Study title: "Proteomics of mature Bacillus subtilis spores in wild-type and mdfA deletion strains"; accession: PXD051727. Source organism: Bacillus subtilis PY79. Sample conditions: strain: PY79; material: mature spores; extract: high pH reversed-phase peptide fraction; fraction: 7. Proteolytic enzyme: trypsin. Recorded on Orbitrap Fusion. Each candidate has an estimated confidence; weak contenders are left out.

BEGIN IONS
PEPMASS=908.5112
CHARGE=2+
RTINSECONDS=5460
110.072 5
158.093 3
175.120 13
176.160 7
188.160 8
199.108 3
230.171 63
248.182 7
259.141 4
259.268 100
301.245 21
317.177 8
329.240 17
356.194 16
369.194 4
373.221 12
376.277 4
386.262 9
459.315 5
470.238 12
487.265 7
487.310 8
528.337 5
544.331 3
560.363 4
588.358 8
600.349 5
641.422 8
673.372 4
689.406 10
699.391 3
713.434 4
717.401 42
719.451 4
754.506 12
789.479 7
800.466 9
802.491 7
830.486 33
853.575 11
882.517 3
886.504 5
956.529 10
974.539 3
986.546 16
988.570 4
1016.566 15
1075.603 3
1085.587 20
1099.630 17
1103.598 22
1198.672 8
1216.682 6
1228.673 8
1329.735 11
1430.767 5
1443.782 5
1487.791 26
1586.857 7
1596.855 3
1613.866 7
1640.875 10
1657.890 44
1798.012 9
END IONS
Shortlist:
1. (+229.16)-VGTTEIWSIINPTR, probability 0.99
Formula: C79[13C]4H135N20[15N]O24
Matched intensity: 60%
Bonds covered: 12 of 13
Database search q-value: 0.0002
Source protein: Laccase (cotA, P07788)
Protein positions: 403-416
Organism: Bacillus subtilis
Observed mass: 1815.008 Da
Order taken from the database: P12-T13
Identified fragments: 175.120 y1+ | 373.221 y3+ | 487.265 y4+ | 600.349 y5+ | 713.434 y6+ | 800.466 y7+ | 986.546 y8+ | 1099.630 y9+ | 1228.673 y10+ | 1430.767 y12+ | 1487.791 y13+ | 329.240 b1+ | 386.262 b2+ | 487.310 b3+ | 588.358 b4+ | 717.401 b5+ | 830.486 b6+ | 1016.566 b7+ | 1103.598 b8+ | 1216.682 b9+ | 158.093 y1-NH3+ | 259.141 y2-NH3+ | 356.194 y3-NH3+ | 470.238 y4-NH3+ | 699.391 b5-H2O+ | 1085.587 b8-H2O+ | 1198.672 b9-H2O+ | 301.245 a1+ | 459.315 a3+ | 560.363 a4+ | 689.406 a5+ | 802.491 a6+ | 988.570 a7+ | 1075.603 a8+ | 199.108 PT internal | 230.171 intact tag